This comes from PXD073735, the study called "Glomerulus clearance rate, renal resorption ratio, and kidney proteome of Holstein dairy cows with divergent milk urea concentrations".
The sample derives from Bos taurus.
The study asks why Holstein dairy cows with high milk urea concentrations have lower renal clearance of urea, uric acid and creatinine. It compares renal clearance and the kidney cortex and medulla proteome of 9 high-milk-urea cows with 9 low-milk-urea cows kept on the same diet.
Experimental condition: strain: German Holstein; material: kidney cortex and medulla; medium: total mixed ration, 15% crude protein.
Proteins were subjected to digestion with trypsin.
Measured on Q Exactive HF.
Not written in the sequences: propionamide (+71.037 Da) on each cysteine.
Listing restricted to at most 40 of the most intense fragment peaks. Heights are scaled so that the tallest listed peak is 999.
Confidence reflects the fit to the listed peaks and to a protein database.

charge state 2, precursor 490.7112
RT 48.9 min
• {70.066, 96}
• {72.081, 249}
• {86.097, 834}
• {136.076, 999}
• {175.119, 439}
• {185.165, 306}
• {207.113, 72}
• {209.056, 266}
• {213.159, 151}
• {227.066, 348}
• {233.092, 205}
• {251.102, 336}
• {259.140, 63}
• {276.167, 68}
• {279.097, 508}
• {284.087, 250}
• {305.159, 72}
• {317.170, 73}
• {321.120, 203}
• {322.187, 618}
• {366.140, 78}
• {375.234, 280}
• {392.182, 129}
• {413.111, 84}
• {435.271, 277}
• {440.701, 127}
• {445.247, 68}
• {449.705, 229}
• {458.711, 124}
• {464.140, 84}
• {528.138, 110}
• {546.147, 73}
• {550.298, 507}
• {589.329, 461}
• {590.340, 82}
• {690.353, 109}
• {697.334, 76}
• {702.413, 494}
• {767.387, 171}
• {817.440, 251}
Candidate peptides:
1. EN(-nh3)GM(ox)DIFR: 0.75
Observed mass: 979.408 Da
Fragment matches: 86.097 imm. L/I, 175.119 y1, 209.056 b2-H2O, 227.066 b2, 284.087 b3, 305.159 y2-NH3, 322.187 y2, 413.111 b4-H2O, 435.271 y3, 458.711 precursor-CH4SO 2+, 528.138 b5-H2O, 546.147 b5, 550.298 y4, 690.353 y6-CH4SO, 697.334 y5